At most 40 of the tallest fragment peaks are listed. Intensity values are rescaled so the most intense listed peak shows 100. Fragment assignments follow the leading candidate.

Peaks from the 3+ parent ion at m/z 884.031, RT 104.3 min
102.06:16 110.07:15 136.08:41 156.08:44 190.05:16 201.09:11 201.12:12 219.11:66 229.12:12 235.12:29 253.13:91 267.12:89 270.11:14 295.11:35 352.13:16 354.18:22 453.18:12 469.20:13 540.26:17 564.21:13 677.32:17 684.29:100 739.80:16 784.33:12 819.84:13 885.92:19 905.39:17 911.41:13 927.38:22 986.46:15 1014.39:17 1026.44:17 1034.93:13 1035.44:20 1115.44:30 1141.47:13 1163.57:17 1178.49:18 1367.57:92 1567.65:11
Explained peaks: immonium E (102.06) | immonium H (110.07) | immonium Y (136.08) | y(1) (156.08) | int AE (201.09) | y(2)-18 (235.12) | y(2) (253.13) | a(2) (267.12) | b(2) (295.11) | b(3) (352.13) | y(3) (354.18) | b(4) (453.18) | y(4) (540.26) | b(5)-18 (564.21) | y(5) (677.32) | y(11)^2 (684.29) | y(12)-18^2 (739.80) | y(13)^2 (784.33) | y(14)^2 (819.84) | y(7) (911.41) | y(17)^2 (927.38) | y(8) (1026.44) | y(19)^2 (1034.93) | y(19)^2+i (1035.44) | y(9) (1141.47) | y(22)^2 (1178.49) | y(11) (1367.57) | y(13) (1567.65)
Candidate: YMGTESQGSAAAEPEDDSFHWTPH
Reliability: 0.99
Also possible: -
Calculated mass: 2649.0714 Da; Intensity explained: 77%; Backbone bonds with an ion: 16 of 23; Protein: Transport and Golgi organization protein 1 homolog (MIA3, Q5JRA6); Species: Homo sapiens

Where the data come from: The material is from Homo sapiens. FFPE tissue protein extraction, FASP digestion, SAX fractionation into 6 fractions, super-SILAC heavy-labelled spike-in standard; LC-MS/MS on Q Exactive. Recorded for this sample: material: prostate tissue, FFPE radical prostatectomy; extract: whole cell protein extract, FASP digest; method: super-SILAC spike-in, SAX fractionation, Q Exactive. Precursors were fragmented using HCD.